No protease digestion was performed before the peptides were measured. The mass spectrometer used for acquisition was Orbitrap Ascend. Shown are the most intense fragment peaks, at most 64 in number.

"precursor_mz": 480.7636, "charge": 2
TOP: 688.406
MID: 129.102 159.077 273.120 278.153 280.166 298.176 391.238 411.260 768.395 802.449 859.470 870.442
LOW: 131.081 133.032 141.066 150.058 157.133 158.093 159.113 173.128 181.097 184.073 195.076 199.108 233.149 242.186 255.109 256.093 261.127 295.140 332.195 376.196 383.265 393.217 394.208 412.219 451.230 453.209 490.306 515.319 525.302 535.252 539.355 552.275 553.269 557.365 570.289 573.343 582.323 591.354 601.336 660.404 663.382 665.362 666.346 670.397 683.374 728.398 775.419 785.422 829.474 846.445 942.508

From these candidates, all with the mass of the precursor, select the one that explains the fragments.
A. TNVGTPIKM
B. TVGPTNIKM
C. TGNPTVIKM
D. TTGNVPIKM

Choice C, TGNPTVIKM. Looking at matched b and y ions, we get 6 for A, 6 for B, 12 for C and 6 for D.

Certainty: 99%
Ions assigned: 131.081: a2 | 141.066: b2-H2O | 150.058: y1 | 159.077: b2 | 181.097: internal PT-H2O | 199.108: internal PT | 242.186: internal IK | 255.109: b3-H2O | 256.093: b3-NH3 | 261.127: y2-NH3 | 273.120: b3 | 278.153: y2 | 280.166: internal PTV-H2O | 298.176: internal PTV | 391.238: y3 | 393.217: y7-NH3^2 | 411.260: internal PTVI | 412.219: internal NPTV | 453.209: b5-H2O | 490.306: y4 | 539.355: internal PTVIK | 552.275: b6-H2O | 570.289: b6 | 573.343: y5-H2O | 591.354: y5 | 665.362: b7-H2O | 666.346: b7-NH3 | 670.397: y6-H2O | 683.374: b7 | 688.406: y6 | 785.422: y7-NH3 | 802.449: y7 | 859.470: y8